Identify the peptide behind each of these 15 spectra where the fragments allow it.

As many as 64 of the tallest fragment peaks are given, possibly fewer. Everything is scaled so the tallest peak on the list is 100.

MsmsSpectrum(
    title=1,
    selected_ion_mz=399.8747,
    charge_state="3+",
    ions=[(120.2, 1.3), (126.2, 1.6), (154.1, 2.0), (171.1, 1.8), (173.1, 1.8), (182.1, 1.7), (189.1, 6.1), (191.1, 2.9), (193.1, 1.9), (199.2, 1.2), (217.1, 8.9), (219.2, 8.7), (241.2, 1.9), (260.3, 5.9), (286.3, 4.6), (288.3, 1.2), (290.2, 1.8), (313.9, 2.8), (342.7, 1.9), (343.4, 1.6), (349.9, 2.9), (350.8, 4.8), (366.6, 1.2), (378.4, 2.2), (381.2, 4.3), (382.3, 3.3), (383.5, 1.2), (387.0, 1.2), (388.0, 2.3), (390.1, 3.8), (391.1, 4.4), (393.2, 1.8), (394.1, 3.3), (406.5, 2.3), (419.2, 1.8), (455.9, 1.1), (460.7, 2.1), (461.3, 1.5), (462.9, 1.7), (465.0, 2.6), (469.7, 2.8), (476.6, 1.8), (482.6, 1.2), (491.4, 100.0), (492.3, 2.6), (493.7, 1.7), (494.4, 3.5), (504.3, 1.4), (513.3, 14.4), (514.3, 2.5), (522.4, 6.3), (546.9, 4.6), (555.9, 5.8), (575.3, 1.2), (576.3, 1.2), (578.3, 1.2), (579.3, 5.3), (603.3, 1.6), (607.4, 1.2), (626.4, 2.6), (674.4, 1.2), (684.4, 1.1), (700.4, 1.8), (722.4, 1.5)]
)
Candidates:
1) SEGLHAVDEIK (prob. 99%)
Monoisotopic mass: 1196.6037 Da
Peak identities: 189.1 [a2]; 217.1 [b2]; 260.3 [y2]; 406.5 [y7++]; 469.7 [b9++]; 491.4 [y9++]; 555.9 [y10++]

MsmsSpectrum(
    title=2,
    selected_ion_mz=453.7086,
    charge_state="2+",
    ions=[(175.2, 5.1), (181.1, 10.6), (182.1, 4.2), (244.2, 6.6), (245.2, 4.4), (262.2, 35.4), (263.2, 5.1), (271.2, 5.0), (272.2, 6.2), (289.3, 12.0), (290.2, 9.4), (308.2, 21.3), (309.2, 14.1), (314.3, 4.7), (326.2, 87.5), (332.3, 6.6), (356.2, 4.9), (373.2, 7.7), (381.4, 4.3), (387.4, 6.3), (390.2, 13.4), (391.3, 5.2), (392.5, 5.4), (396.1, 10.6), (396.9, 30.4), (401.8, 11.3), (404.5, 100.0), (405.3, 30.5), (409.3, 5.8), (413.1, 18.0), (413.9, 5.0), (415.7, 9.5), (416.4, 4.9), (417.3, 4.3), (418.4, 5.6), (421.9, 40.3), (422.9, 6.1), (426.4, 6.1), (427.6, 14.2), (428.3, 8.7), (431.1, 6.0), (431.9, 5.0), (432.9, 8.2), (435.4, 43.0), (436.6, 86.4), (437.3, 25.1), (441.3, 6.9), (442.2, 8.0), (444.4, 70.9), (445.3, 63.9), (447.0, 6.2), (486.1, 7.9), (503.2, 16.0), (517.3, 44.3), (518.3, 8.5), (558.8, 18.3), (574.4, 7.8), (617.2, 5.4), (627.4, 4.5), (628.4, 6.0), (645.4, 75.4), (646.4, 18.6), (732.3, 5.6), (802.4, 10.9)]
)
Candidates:
1) NM(+15.99)QINDR (prob. 99%)
Monoisotopic mass: 905.4025 Da
Peak identities: 175.2 [y1]; 244.2 [b2-H2O]; 262.2 [b2]; 272.2 [y2-H2O]; 290.2 [y2]; 373.2 [b3-NH3]; 390.2 [b3]; 396.9 [y6++]; 444.4 [precursor-H2O++]; 503.2 [b4]; 517.3 [y4]; 518.3 [y4 isotope]; 627.4 [y5-H2O]; 628.4 [y5-NH3]; 645.4 [y5]; 646.4 [y5 isotope]; 732.3 [b6]

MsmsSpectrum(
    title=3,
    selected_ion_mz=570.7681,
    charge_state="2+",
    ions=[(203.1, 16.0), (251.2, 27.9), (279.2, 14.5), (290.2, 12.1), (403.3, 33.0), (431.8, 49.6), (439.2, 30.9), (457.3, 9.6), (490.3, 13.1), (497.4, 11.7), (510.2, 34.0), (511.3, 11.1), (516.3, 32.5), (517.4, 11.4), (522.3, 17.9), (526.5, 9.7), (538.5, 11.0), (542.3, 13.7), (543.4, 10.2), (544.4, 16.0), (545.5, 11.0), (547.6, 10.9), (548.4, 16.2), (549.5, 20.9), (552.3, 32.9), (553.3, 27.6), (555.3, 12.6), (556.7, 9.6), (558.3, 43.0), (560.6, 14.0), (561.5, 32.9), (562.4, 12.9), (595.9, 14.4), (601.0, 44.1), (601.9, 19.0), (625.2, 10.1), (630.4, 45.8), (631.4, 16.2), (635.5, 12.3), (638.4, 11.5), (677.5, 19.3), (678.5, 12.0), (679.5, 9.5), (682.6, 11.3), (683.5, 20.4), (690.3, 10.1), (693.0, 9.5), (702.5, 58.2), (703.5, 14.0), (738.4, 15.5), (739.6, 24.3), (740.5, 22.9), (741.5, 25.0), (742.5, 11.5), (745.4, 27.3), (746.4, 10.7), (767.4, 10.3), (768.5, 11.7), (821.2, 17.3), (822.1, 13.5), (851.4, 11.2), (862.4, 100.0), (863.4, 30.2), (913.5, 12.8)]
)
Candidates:
1) FMC(+57.02)WLLDR (prob. 99%)
Monoisotopic mass: 1139.5256 Da
Peak identities: 251.2 [a2]; 279.2 [b2]; 290.2 [y2]; 403.3 [y3]; 431.8 [y6++]; 439.2 [b3]; 497.4 [y7++]; 516.3 [y4]; 517.4 [y4 isotope]; 561.5 [precursor-H2O++]; 625.2 [b4]; 702.5 [y5]; 703.5 [y5 isotope]; 738.4 [b5]; 851.4 [b6]; 862.4 [y6]; 863.4 [y6 isotope]

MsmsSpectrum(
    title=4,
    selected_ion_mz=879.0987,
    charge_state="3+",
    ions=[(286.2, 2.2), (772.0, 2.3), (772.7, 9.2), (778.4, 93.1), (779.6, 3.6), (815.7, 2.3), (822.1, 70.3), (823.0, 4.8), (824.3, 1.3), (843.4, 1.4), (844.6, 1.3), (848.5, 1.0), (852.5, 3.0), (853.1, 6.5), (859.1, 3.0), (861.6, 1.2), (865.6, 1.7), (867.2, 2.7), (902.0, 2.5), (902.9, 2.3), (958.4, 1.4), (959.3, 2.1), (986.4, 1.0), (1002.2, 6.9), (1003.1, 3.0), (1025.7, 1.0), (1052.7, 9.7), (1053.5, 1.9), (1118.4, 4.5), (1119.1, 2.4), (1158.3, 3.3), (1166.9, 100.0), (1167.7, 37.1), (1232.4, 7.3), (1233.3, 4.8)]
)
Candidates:
1) ATMPMTSLVFGVEEFIDHGITPDK (prob. 90%)
Monoisotopic mass: 2634.2710 Da
Peak identities: 286.2 [b3-H2O]; 778.4 [y21+++]; 822.1 [y22+++]; 852.5 [y15++]; 902.0 [y16++]; 1002.2 [y18++]; 1052.7 [y19++]; 1166.9 [y21++]; 1232.4 [y22++]

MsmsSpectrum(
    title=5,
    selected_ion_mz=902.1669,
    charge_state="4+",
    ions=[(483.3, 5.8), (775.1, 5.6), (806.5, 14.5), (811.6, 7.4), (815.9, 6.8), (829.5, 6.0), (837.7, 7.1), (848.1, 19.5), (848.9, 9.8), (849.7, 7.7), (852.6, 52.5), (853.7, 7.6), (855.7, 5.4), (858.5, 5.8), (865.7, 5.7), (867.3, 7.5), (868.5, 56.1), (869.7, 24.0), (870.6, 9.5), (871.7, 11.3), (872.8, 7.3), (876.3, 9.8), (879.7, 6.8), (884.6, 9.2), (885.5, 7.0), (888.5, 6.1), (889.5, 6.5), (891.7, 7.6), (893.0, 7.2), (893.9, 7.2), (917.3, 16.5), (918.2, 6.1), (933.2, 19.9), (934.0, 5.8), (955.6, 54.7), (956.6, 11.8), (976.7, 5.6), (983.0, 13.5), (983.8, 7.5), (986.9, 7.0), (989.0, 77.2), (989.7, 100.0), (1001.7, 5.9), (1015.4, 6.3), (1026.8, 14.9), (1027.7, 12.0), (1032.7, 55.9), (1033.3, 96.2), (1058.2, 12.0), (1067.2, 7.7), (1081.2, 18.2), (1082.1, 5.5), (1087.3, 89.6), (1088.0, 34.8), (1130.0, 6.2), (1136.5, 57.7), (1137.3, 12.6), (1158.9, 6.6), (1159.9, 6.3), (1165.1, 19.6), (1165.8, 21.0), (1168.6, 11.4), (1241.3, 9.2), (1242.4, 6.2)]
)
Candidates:
1) ISFYMTNFGEEATHIGSASALHPEDMVFGQYR (prob. 75%)
Peak identities: 868.5 [y24+++]; 871.7 [b15++]; 917.3 [y25+++]; 933.2 [y17++]; 989.0 [y27+++]; 989.7 [y18++]; 1015.4 [y8]; 1032.7 [y28+++]; 1058.2 [y19++ or b20++]; 1087.3 [y29+++]; 1165.1 [y31+++]

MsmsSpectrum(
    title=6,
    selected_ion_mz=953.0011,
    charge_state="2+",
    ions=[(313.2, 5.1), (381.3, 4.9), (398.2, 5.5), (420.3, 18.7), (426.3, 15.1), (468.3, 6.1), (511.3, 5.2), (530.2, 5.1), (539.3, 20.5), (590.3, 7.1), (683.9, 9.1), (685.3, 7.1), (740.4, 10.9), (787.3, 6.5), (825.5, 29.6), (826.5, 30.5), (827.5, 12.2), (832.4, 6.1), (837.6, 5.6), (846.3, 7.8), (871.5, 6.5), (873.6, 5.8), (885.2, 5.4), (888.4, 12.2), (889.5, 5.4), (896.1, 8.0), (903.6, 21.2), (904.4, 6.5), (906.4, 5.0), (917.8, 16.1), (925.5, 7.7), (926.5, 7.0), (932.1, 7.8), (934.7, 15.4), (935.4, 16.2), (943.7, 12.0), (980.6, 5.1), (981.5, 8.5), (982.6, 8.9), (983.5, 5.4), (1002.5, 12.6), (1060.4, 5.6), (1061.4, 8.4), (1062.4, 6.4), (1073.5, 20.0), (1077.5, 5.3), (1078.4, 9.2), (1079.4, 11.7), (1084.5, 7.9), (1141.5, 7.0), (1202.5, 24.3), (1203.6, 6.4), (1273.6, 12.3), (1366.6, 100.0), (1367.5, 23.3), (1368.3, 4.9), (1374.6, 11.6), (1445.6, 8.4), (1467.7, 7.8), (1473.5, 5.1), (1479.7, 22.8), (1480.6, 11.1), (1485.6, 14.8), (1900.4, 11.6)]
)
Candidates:
1) GAALILPQSEQESLYASK (prob. 90%)
Monoisotopic mass: 1903.9891 Da
Peak identities: 313.2 [b4]; 398.2 [a5]; 426.3 [b5]; 468.3 [y4]; 511.3 [a6]; 539.3 [b6]; 683.9 [y12++]; 740.4 [y13++]; 925.5 [y8]; 943.7 [precursor-H2O++]; 980.6 [b10]; 1141.5 [y10]; 1366.6 [y12]; 1367.5 [y12 isotope]; 1479.7 [y13]; 1480.6 [y13 isotope]

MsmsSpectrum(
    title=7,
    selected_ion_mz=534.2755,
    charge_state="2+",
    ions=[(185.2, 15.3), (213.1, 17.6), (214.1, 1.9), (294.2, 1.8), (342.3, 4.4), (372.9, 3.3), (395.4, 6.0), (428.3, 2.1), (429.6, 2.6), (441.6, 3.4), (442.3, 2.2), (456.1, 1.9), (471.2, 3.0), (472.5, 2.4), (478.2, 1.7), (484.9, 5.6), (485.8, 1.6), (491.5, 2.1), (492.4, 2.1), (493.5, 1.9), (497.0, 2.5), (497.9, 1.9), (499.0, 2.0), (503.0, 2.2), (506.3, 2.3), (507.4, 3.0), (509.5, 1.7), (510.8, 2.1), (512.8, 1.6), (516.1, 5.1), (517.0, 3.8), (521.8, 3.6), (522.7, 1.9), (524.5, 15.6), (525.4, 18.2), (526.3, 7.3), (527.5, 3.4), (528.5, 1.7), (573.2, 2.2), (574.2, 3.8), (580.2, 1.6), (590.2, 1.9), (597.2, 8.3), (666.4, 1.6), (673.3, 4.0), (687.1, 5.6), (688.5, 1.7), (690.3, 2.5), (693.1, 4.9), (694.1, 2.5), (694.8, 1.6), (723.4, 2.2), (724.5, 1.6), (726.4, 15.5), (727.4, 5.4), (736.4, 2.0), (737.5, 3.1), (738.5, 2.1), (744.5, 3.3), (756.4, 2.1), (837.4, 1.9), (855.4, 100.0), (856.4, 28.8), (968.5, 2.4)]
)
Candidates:
1) VIEEAMTFK (prob. 99%)
Monoisotopic mass: 1066.5369 Da
Peak identities: 185.2 [a2]; 213.1 [b2]; 294.2 [y2]; 342.3 [b3]; 395.4 [y3]; 428.3 [y7++]; 471.2 [b4]; 484.9 [y8++]; 525.4 [precursor-H2O++]; 597.2 [y5]; 673.3 [b6]; 726.4 [y6]; 727.4 [y6 isotope]; 756.4 [b7-H2O]; 855.4 [y7]; 856.4 [y7 isotope]; 968.5 [y8]

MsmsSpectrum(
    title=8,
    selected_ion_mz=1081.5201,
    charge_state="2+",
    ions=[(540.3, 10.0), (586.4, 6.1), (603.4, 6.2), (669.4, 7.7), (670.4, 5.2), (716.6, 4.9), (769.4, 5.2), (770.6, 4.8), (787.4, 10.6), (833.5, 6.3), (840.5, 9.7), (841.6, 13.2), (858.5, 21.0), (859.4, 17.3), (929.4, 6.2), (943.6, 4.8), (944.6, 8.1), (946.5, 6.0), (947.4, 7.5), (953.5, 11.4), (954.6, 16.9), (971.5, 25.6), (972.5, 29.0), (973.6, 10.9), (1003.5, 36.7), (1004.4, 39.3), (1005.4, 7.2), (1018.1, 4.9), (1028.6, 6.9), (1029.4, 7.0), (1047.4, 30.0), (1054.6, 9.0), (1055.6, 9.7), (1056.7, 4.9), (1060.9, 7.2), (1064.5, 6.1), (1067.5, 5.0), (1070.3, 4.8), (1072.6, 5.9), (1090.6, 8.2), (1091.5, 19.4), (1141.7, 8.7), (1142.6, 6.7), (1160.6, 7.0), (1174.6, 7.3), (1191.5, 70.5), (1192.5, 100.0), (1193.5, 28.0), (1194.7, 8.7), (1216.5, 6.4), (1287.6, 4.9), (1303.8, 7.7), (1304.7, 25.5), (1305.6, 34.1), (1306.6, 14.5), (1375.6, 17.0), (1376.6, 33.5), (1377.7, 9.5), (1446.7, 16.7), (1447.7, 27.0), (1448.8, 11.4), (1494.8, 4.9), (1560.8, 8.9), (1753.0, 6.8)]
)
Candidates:
1) LTEQMIAAITSGNYEEYTK (prob. 99%)
Monoisotopic mass: 2161.0249 Da
Peak identities: 540.3 [y4]; 586.4 [b5-NH3]; 603.4 [b5]; 669.4 [y5]; 716.6 [b6]; 769.4 [b7-H2O]; 787.4 [b7]; 840.5 [b8-H2O]; 841.6 [b8-NH3]; 858.5 [b8]; 929.4 [y7-NH3]; 943.6 [a9]; 946.5 [y7]; 953.5 [b9-H2O]; 954.6 [b9-NH3]; 971.5 [b9]; 1003.5 [y8]; 1054.6 [b10-H2O]; 1055.6 [b10-NH3]; 1056.7 [b10-NH3 isotope]; 1090.6 [y9]; 1141.7 [b11-H2O]; 1174.6 [y10-NH3]; 1191.5 [y10]; 1216.5 [b12]; 1287.6 [y11-NH3]; 1304.7 [y11]; 1375.6 [y12]; 1446.7 [y13]

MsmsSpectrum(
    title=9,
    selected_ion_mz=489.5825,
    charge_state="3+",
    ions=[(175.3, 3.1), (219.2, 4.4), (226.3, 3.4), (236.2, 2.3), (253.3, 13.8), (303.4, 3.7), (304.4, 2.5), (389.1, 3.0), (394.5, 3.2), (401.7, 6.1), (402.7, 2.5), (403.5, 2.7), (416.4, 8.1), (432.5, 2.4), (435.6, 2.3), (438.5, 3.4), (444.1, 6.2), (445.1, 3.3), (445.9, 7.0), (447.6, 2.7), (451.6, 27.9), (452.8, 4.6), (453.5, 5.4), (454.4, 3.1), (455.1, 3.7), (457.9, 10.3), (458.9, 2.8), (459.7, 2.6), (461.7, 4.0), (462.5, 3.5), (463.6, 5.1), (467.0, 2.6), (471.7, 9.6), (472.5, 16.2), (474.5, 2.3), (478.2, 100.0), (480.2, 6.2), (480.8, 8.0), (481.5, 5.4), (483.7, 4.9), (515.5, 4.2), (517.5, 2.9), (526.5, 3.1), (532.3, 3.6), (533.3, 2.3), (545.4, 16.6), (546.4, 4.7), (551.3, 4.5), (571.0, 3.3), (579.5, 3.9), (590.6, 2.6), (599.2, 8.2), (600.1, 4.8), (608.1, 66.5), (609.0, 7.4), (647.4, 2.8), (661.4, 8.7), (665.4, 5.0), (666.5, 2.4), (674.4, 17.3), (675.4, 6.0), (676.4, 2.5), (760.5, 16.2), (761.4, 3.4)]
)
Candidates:
1) DHGQLNKEEIQR (prob. 99%)
Monoisotopic mass: 1465.7274 Da
Peak identities: 175.3 [y1]; 253.3 [b2]; 416.4 [y3]; 451.6 [y11+++]; 545.4 [y4]; 546.4 [y4 isotope]; 551.3 [b5]; 608.1 [y10++]; 665.4 [b6]; 666.5 [b6 isotope]; 674.4 [y5]; 675.4 [y5 isotope]

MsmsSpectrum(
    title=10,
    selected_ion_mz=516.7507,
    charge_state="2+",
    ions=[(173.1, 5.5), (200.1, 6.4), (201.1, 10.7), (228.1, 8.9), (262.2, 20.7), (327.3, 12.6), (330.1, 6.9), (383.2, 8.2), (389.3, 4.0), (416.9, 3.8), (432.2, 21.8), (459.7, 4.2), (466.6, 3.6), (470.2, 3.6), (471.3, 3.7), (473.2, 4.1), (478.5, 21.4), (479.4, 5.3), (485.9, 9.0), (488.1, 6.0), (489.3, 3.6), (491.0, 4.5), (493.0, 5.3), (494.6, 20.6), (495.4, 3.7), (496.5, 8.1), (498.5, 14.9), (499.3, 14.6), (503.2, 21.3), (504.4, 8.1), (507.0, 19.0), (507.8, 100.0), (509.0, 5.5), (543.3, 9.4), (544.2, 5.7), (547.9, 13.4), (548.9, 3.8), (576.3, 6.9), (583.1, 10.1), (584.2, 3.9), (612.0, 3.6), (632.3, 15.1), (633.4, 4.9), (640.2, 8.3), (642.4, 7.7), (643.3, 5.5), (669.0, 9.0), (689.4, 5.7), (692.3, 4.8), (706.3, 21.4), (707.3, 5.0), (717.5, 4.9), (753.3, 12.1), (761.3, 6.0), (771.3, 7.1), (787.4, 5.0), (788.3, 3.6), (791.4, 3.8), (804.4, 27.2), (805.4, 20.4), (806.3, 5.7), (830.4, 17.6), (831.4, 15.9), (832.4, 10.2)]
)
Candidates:
1) EAAEEAGISR (prob. 99%)
Monoisotopic mass: 1031.4884 Da
Peak identities: 173.1 [a2]; 201.1 [b2]; 262.2 [y2]; 383.2 [b4-H2O]; 432.2 [y4]; 503.2 [y5]; 504.4 [y5 isotope]; 507.8 [precursor-H2O++]; 583.1 [b6-H2O]; 584.2 [b6-H2O isotope]; 632.3 [y6]; 633.4 [y6 isotope]; 640.2 [b7-H2O]; 753.3 [b8-H2O]; 761.3 [y7]; 771.3 [b8]; 830.4 [a9]; 832.4 [y8]

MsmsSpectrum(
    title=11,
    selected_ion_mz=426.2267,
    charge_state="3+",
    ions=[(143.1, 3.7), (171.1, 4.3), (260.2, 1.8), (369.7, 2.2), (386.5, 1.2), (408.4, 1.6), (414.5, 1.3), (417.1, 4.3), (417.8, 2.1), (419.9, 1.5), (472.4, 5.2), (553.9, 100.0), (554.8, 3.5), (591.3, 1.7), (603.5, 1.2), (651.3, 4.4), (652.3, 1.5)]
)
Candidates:
1) AVYGDVASPNRK (prob. 90%)
Monoisotopic mass: 1275.6571 Da
Peak identities: 143.1 [a2]; 171.1 [b2]; 369.7 [y10+++]; 417.1 [y3]; 472.4 [y9++]; 553.9 [y10++]

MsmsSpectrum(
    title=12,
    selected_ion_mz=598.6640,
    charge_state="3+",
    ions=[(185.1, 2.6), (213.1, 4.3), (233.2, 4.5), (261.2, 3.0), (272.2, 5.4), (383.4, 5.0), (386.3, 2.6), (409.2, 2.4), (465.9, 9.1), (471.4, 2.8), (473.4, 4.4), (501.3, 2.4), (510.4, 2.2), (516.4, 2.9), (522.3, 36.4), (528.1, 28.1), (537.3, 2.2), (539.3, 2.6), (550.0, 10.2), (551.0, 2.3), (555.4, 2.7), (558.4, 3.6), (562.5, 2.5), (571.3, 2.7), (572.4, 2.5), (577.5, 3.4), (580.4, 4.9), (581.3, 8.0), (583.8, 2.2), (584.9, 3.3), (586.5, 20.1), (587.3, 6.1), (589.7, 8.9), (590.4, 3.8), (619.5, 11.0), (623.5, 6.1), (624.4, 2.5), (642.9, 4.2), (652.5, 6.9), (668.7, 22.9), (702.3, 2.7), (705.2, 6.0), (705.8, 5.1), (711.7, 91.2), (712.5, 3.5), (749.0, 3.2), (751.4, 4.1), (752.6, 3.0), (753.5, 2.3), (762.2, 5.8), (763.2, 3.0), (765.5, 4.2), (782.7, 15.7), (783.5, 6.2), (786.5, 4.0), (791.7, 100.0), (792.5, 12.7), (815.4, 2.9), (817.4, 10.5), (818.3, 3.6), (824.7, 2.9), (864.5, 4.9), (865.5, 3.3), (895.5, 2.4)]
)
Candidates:
1) LVPSLLQILDDNSNPR (prob. 99%)
Monoisotopic mass: 1792.9683 Da
Peak identities: 213.1 [b2]; 272.2 [y2]; 386.3 [y3]; 465.9 [y8++]; 473.4 [y4]; 510.4 [b5]; 522.3 [y9++]; 586.5 [y10++]; 623.5 [b6]; 624.4 [b6 isotope]; 642.9 [y11++]; 702.3 [y6]; 782.7 [y14-H2O++]; 791.7 [y14++]; 817.4 [y7]; 818.3 [y7 isotope]; 864.5 [b8]; 865.5 [b8 isotope]

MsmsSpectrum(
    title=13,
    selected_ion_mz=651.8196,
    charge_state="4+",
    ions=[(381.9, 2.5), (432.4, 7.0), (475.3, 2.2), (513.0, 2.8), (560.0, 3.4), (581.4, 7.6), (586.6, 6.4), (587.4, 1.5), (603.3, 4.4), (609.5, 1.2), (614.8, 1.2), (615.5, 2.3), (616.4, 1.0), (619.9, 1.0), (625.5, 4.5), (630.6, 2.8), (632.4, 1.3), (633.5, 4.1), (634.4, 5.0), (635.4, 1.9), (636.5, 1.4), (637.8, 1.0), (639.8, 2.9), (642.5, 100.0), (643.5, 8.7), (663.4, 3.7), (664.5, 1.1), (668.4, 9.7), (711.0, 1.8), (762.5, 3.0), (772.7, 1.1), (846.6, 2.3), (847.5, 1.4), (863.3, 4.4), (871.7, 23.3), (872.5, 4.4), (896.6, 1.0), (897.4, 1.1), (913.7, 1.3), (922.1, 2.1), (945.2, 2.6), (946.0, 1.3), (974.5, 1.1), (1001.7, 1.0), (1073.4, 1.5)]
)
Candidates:
1) HSLPVEVTPSDSHQLM(+15.99)NIQGQDR (prob. 90%)
Monoisotopic mass: 2603.2398 Da
Peak identities: 381.9 [b7++]; 432.4 [b8++]; 475.3 [y4]; 603.3 [y5]; 625.5 [b12++]; 663.4 [b6]; 664.5 [b6 isotope]; 668.4 [b18+++]; 762.5 [b7]; 871.7 [y15++]; 922.1 [y16++]; 945.2 [b17++]

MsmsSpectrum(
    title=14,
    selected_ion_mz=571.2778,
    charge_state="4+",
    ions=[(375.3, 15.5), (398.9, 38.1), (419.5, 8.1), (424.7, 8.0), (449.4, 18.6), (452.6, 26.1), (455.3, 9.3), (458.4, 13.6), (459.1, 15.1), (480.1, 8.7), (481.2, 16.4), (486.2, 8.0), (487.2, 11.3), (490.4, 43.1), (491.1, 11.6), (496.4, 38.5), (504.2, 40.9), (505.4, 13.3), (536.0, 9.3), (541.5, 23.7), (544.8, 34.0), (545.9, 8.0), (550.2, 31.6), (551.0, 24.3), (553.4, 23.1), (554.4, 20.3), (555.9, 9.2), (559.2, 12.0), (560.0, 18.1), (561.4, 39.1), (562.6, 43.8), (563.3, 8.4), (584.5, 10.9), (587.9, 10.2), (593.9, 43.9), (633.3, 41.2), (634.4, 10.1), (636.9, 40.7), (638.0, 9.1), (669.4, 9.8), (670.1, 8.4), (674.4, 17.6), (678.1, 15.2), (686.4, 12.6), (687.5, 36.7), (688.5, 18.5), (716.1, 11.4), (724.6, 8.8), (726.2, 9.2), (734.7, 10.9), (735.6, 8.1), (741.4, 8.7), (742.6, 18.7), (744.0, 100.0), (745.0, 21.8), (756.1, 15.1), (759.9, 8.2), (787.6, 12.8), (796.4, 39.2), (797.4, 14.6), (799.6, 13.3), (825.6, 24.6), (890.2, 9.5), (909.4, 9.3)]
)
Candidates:
1) NHKDFDKC(+57.02)NITIYEEVTR (prob. 99%)
Monoisotopic mass: 2281.0797 Da
Peak identities: 375.3 [y3]; 398.9 [y6++]; 496.4 [b12+++]; 504.2 [y4]; 505.4 [y4 isotope]; 562.6 [y9++]; 593.9 [b14+++]; 633.3 [y5]; 634.4 [y5 isotope]; 636.9 [b10++ or b15+++]; 687.5 [b11++]; 744.0 [b12++]; 796.4 [y6]; 797.4 [y6 isotope]; 825.6 [b13++]; 890.2 [b14++]; 909.4 [y7]

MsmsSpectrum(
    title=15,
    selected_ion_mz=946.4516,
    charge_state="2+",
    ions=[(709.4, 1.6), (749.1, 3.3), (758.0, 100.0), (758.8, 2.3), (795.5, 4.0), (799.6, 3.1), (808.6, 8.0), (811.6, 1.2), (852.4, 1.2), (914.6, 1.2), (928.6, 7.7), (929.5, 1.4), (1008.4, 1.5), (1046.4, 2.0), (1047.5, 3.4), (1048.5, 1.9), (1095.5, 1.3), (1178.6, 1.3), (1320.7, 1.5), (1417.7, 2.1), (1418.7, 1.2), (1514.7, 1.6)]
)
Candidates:
1) EFTPPPQSGVYENTPTK (prob. 90%)
Monoisotopic mass: 1890.9000 Da | Protein match: LIM domain and actin-binding protein 1 (CGI_10012729, K1QT91)
Peak identities: 749.1 [y14-H2O++]; 758.0 [y14++]; 799.6 [y15-H2O++]; 808.6 [y15++]; 852.4 [y7]; 1417.7 [y13]; 1418.7 [y13 isotope]

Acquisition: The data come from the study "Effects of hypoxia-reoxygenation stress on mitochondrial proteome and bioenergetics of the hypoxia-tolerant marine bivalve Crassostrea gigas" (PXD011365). The sample comes from Magallana gigas. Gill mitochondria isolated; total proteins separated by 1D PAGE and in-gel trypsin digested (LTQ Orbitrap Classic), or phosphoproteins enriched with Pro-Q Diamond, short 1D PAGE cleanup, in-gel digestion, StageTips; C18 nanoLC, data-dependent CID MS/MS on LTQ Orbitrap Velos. Protease used: trypsin. The fragment scans are low resolution (about ±0.5 m/z).